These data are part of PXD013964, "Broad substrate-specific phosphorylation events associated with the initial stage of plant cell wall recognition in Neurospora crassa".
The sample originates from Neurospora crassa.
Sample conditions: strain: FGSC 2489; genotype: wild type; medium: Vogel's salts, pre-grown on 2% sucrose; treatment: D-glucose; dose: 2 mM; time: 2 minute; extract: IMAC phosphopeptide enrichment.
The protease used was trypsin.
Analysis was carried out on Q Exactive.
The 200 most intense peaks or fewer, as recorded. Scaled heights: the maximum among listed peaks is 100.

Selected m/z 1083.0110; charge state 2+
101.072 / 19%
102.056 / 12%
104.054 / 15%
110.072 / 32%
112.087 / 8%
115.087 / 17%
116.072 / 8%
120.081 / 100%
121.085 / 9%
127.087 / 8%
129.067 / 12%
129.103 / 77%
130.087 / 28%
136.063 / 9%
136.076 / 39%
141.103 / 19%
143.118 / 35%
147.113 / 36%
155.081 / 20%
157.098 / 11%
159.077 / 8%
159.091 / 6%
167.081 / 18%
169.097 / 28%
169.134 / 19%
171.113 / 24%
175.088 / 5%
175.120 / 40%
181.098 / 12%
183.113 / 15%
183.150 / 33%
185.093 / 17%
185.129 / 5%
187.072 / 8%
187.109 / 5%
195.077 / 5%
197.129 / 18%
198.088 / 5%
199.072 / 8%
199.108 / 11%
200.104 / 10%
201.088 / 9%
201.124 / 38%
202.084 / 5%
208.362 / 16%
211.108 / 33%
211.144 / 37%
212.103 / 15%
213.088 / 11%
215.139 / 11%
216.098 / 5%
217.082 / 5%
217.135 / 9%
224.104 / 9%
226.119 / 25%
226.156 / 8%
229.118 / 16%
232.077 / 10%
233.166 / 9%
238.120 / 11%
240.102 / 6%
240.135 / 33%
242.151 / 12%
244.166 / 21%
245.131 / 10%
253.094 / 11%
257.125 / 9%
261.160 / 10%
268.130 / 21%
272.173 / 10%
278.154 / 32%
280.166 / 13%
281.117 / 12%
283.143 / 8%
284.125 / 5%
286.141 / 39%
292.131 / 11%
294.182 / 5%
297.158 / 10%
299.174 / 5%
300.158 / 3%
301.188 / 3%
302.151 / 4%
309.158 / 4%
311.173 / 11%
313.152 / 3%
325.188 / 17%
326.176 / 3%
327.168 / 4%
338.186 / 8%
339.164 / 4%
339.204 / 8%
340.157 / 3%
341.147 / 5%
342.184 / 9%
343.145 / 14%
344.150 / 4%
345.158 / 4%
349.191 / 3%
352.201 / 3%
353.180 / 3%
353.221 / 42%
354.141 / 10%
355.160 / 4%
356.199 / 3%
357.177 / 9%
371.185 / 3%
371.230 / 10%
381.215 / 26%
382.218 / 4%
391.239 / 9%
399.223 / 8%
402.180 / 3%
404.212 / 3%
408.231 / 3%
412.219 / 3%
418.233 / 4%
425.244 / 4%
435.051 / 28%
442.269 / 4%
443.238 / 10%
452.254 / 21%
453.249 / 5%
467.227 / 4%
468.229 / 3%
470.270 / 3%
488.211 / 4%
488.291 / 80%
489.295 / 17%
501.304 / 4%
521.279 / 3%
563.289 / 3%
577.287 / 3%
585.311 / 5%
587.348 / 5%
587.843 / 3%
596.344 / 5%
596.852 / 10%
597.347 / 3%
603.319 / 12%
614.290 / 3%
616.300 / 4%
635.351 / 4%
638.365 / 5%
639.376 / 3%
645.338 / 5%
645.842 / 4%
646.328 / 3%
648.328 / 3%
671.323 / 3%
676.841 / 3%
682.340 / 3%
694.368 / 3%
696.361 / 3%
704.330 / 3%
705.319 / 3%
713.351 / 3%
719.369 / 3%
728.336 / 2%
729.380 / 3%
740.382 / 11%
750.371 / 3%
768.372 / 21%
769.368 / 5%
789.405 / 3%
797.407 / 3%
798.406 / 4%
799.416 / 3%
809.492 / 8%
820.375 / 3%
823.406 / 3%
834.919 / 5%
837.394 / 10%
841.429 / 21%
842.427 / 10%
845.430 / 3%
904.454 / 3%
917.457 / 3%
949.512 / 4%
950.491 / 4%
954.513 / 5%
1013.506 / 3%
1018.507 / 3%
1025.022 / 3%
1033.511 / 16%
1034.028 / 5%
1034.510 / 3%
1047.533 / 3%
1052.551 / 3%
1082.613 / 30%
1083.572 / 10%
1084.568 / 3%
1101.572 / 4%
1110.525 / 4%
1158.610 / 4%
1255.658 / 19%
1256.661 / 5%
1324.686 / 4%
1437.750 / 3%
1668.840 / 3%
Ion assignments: 102.056 a1, 104.054 imm M, 110.072 imm H, 120.081 imm F, 121.085 imm F iso1, 129.103 y1-H2O, 130.087 y1-NH3, 147.113 y1, 201.124 a2, 211.108 b2-H2O, 229.118 b2, 242.151 internal-GIA, 268.130 b3-H2O, 278.154 y2, 286.141 b3, 302.151 internal-PGF, 342.184 internal-PLM, 345.158 internal-IAC(+57.02), 352.201 internal-ITH, 354.141 internal-THD, 371.230 a4, 381.215 b4-H2O, 382.218 b4-H2O iso1, 391.239 y3, 399.223 b4, 402.180 internal-GIAC(+57.02), 452.254 b5-H2O, 467.227 internal-ITHD, 488.291 y4, 489.295 y4 iso1, 585.311 y5-H2O, 603.319 y5, 740.382 y6, 768.372 y13(2+), 823.406 y7-H2O, 834.919 y15-H3PO4(2+), 841.429 y7, 842.427 y7 iso1, 954.513 y8, 1034.028 p-H3PO4(2+), 1101.572 y9, 1158.610 y10, 1255.658 y11, 1256.661 y11 iso1, 1324.686 y12-H3PO4, 1437.750 y13-H3PO4, 1668.840 y15-H3PO4
ID: EVGIAC(+57.02)LS(+79.97)PGFITHDPLMK
Conf.: high, 99%
Error: -1.1 ppm
Share of listed intensity explained: 39%
Bonds covered: 15 of 18
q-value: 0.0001
From protein: Uncharacterized protein (NCU00420, U9WH02)
Measured neutral mass: 2164.007 Da